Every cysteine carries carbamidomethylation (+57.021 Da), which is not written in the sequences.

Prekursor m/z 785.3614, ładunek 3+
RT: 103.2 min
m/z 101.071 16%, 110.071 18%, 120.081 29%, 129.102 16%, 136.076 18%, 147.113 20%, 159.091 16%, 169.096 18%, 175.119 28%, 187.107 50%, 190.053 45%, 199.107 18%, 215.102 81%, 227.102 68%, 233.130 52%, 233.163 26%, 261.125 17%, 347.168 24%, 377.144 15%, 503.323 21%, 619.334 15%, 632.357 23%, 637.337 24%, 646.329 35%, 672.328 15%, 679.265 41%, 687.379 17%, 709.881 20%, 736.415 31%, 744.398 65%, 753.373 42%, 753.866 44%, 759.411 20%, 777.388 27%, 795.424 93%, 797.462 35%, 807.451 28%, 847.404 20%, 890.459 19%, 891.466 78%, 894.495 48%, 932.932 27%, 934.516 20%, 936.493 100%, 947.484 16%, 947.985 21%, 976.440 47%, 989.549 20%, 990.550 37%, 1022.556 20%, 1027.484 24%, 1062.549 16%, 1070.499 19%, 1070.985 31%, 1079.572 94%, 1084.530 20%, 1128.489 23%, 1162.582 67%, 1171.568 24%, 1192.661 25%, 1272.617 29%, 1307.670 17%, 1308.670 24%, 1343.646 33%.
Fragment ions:
| m/z | ion |
|---|---|
| 175.119 | y1 +R |
| 347.168 | y3 +GD |
| 646.329 | y5 +WI |
| 759.411 | y6 +I |
| 890.459 | y7 +M |
| 1084.530 | y9 +GH |
| 1171.568 | y10 +S |
| 1272.617 | y11 +T |
| 1343.646 | y12 +A |
| 672.328 | y12++ |
| 753.866 | y13++ +Y |
| 932.932 | y16++ +GDW |
| 976.440 | y17++ +S |
| 1070.499 | y19++ +ST |
| 215.102 | b2 +VD |
| 187.107 | a2 |
| 110.071 | imm. H |
| 136.076 | imm. Y |
| 159.091 | imm. W |
Hits:
  VDSTSGDWYATSGHMIWIGDR | fairly confident
Mods: none | Calculated monoisotopic mass: 2353.0433 Da | Precursor mass error: +8.1 ppm | Bond coverage: 13 of 20 | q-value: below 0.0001 | Precursor neutral mass: 2353.062 Da | Residues the ladder does not order: V1-D2, S3-T4, G6-W8, G13-H14, W17-I18, G19-D20
Likely co-fragmented peptide: WIHSIVAEPEIGQVYEGTVVK, 3+, precursor 785.41. Ions: y1 147.113, y5 503.323, y6 632.357, b6 736.415, y7 795.424, b7 807.451, y8 894.495, b8 936.493, y9 1022.556, y10 1079.572, b10 1162.582, y11 1192.661

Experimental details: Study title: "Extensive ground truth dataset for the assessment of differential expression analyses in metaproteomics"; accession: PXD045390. Digestion protease: trypsin. For these measurements the instrument was Orbitrap Exploris 480 and fragmentation was done by HCD.